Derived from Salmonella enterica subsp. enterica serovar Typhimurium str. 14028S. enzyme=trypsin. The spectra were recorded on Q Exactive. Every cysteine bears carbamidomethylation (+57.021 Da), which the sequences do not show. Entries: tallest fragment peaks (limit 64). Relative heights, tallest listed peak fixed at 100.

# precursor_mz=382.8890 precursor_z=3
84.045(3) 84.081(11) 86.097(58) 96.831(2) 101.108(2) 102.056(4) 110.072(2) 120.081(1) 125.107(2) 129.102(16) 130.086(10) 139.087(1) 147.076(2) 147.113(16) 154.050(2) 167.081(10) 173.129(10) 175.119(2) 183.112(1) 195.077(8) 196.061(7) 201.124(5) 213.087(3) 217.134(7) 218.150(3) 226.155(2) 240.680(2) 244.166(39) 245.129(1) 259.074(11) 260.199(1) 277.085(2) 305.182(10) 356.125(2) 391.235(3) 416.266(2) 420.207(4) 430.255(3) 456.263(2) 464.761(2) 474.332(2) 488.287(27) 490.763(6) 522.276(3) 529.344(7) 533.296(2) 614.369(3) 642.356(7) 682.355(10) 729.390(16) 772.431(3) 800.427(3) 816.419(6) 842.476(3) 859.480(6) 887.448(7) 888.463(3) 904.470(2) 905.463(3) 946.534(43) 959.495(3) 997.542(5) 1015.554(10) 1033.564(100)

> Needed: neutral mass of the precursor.
1145.645 Da, found by subtracting 1.00728 from the m/z and multiplying the difference by 3.

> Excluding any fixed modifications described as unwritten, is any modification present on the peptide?
Reportable modification: yes; deamidation on N8.

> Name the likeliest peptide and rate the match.
* LSSGLRIN(+0.98)SAK, probability 99%

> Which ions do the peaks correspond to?
ion	m/z
y1	147.11
y2	218.15
y3	305.18
y4	420.21
y5	533.30
y8^2	430.26
y9	946.53
y10	1033.56
b2	201.12
b6	614.37
b8	842.48
y1-H2O	129.10
y1-NH3	130.09
y9-H2O^2	464.76
y10-H2O	1015.55
b2-H2O	183.11
a2	173.13
K-NH3 immonium	84.08
L/I immonium	86.10
K immonium	101.11

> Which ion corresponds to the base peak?
The m/z 1033.564 peak is y10, meaning the last 10 residues (SSGLRINSAK), charge 1+.

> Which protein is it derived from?
Flagellin (fliC, P06179, Salmonella typhimurium), residues 32 to 42; number of other genes with the same peptide: 90.